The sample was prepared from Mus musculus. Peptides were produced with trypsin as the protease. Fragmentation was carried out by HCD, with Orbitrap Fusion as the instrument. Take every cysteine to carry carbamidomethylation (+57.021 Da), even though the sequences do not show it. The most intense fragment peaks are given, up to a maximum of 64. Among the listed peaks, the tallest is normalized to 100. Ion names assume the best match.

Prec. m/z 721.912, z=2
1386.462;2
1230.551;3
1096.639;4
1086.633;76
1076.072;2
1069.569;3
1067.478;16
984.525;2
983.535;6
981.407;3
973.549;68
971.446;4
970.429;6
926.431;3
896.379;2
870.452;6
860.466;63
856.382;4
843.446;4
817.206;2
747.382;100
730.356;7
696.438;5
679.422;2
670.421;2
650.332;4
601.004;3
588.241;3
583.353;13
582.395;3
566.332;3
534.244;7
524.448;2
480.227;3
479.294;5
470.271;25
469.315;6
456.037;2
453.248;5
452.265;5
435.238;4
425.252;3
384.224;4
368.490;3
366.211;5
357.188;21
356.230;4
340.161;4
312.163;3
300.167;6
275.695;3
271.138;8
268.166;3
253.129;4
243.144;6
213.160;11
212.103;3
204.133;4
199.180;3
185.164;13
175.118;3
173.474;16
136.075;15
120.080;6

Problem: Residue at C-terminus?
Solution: R, arginine.

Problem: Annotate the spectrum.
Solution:
| m/z | ion |
|---|---|
| 175.118 | y1 |
| 480.227 | y4 |
| 650.332 | y6 |
| 747.382 | y7 |
| 860.466 | y8 |
| 973.549 | y9 |
| 1086.633 | y10 |
| 357.188 | b2 |
| 470.271 | b3 |
| 583.353 | b4 |
| 696.438 | b5 |
| 730.356 | y7-17 |
| 843.446 | y8-17 |
| 340.161 | b2-17 |
| 452.265 | b3-18 |
| 453.248 | b3-17 |
| 566.332 | b4-17 |
| 679.422 | b5-17 |
| 268.166 | internal LPG |
| 356.230 | internal K[GG]L |
| 469.315 | internal K[GG]LI |
| 582.395 | internal K[GG]LIL |

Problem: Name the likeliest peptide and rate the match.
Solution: NK[GG]LILPGLMSSR [99%]

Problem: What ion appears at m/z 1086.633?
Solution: Peak at m/z 1086.633, assigned y10: the last 10 residues (LILPGLMSSR), charge 1+.

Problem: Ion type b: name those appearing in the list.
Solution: b2, b3, b4 and b5.

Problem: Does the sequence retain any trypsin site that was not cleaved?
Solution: None were missed.

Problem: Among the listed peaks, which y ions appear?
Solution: y1, y4, y6, y7, y8, y9 and y10.